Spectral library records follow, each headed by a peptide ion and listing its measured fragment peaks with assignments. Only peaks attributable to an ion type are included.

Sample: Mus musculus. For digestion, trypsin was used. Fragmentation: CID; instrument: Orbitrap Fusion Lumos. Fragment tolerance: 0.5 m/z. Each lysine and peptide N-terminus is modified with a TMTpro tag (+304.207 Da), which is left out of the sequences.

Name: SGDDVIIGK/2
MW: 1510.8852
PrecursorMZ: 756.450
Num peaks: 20
392.14 9 b1+
451.20 24 y1+
508.31 100 y2+
509.12 6 y2+ M+1
564.19 57 b3+
621.38 73 y3+
679.31 88 b4+
680.24 6 b4+ M+1
734.52 49 y4+
735.45 5 y4+ M+1
747.42 77 parent-H2O++
778.37 49 b5+
833.57 65 y5+
834.51 6 y5+ M+1
891.52 73 b6+
948.56 52 y6+
1004.55 82 b7+
1005.52 6 b7+ M+1
1061.53 16 b8+
1120.67 13 y8+
Match confidence: 99%

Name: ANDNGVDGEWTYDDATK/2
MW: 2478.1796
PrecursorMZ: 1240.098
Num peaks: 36
451.15 16 y1+
552.28 12 y2+
605.20 27 b3+
623.41 29 y3+
719.16 6 b4+
738.32 30 y4+
776.27 5 b5+
847.34 5 a6+
853.35 26 y5+
875.32 12 b6+
972.35 4 b7-H2O+
973.27 11 b7-NH3+
990.36 96 b7+
991.53 6 b7+ M+1
1016.61 25 y6+
1117.39 20 y7+
1118.38 5 y7+ M+1
1176.38 23 b9+
1303.54 27 y8+
1362.55 15 b10+
1445.55 10 b11-H2O+
1463.64 9 b11+
1471.64 7 y10-H2O+
1489.73 100 y10+
1490.85 14 y10+ M+1
1586.62 5 y11-H2O+
1604.80 18 y11+
1608.62 8 b12-H2O+
1626.63 10 b12+
1724.69 5 b13-NH3+
1741.71 34 b13+
1760.78 11 y13+
1856.51 40 b14+
1857.55 11 b14+ M+1
1874.58 38 y14+
1875.65 5 y14+ M+1
Match confidence: 99%

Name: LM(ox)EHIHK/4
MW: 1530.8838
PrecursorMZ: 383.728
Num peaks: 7
361.27 91 b6+++
372.19 98 y6+++
418.22 86 b1+
451.29 60 y1+
484.41 100 y5++
541.30 14 b6++
557.85 99 y6++
Match confidence: 98%